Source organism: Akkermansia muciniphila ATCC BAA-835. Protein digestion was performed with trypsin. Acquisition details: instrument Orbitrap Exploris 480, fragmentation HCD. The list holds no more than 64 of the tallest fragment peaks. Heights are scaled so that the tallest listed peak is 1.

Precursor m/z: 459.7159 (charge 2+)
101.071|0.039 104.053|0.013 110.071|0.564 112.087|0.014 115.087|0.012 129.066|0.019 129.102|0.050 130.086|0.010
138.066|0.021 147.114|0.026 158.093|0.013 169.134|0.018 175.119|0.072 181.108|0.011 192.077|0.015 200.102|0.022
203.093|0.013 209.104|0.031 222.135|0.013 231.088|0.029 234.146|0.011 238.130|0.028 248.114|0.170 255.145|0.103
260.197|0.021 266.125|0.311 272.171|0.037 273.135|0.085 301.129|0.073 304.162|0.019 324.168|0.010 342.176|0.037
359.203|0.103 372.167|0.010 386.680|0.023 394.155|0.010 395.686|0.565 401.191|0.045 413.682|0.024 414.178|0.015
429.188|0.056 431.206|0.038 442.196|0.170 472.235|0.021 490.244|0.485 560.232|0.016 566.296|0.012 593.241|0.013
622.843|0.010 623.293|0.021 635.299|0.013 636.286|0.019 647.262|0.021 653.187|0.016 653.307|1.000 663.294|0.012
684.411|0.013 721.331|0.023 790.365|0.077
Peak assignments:
175.119: y1 +R
272.171: y2 +P
359.203: y3 +S
490.244: y4 +M
653.307: y5 +Y
790.365: y6 +H
395.686: y6^2+
431.206: y7^2+ +A
129.066: b2 +GA
266.125: b3 +H
429.188: b4 +Y
560.232: b5 +M
647.262: b6 +S
158.093: y1-NH3
255.145: y2-NH3
342.176: y3-NH3
472.235: y4-H2O
635.299: y5-H2O
636.286: y5-NH3
386.680: y6-H2O^2+
248.114: b3-H2O
101.071: a2
238.130: a3
401.191: a4
181.108: AH-CO internal
209.104: AH internal
273.135: HY-CO internal
301.129: HY internal
372.167: AHY internal
104.053: imm M
110.071: imm H
112.087: imm R-NH3
Leading candidate: GAHYMSPR
Confidence in the match: firm, 99%
PTMs: none; Chemical formula: C39H59N13O11S; Theoretical neutral mass: 917.4178 Da; Error: -0.6 ppm; Share of listed intensity explained: 87%; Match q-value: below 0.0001; Precursor neutral mass: 917.417 Da